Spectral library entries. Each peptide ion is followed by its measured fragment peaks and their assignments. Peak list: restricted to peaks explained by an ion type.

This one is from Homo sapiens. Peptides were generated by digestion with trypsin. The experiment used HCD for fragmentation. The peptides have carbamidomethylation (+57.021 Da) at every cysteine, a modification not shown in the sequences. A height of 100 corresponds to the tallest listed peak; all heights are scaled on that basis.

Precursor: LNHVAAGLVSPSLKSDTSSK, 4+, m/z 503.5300
add_peak(110.072, 70)[Imm-H] add_peak(129.102, 100)[y1-H2O] add_peak(130.086, 37)[y1-NH3] add_peak(147.113, 44)[y1] add_peak(157.097, 14)[SP-CO internal] add_peak(173.129, 9)[SL-CO internal] add_peak(185.092, 19)[SP internal] add_peak(201.124, 9)[SL internal] add_peak(237.135, 12)[HV internal] add_peak(365.193, 18)[b3]
add_peak(422.222, 16)[y4] add_peak(476.751, 8)[y9²⁺] add_peak(477.256, 10)[y9²⁺ 13C] add_peak(525.277, 35)[y10²⁺] add_peak(568.792, 22)[y11²⁺] add_peak(624.283, 20)[y6] add_peak(663.359, 23)[b7] add_peak(752.378, 16)[y7] add_peak(776.444, 13)[b8] add_peak(952.489, 13)[y9]
add_peak(1049.547, 9)[y10]
Reliability: very likely